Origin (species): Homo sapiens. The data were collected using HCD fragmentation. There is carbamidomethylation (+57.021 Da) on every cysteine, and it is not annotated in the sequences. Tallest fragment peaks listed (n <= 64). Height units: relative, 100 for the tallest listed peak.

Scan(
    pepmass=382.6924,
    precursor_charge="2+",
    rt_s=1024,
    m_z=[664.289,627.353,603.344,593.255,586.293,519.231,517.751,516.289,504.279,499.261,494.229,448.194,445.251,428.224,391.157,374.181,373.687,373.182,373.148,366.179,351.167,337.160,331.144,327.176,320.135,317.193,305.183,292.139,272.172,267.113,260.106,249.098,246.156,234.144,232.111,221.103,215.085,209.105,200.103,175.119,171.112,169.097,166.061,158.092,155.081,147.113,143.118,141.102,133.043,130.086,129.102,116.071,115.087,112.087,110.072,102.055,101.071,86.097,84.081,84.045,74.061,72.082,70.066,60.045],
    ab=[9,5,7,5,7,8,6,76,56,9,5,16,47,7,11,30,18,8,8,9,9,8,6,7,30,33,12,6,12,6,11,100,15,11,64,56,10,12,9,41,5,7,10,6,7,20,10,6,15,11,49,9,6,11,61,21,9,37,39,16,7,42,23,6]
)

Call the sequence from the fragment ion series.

Precursor m/z 382.6924, charge 2+, neutral mass 763.370 Da.

y series | from C-terminus | start H2O + H+ (19.018):
y1 175.119: +156.101 = R
y2 246.156: +71.037 = A
y3 317.193: +71.037 = A
y4 445.251: +128.058 = Q
y5 516.289: +71.038 = A
Subtracting the last y ion from MH+: 248.09 = a gap that could be M(+15.99) + T

From these steps alone: [gap 248.09]AQAAR.

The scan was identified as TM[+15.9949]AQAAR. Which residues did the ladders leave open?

- TM[+15.9949]: calculated 248.083, observed 248.09
Its calculated mass is 763.365 Da, and the precursor gives 763.370.

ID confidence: 0.99
Matched peaks: 74.061: a1, 84.045: Q-NH3 immonium, 101.071: Q immonium, 112.087: R-NH3 immonium, 158.092: y1-NH3, 175.119: y1, 246.156: y2, 317.193: y3, 373.687: parent-H2O++, 428.224: y4-NH3, 445.251: y4, 499.261: y5-NH3, 516.289: y5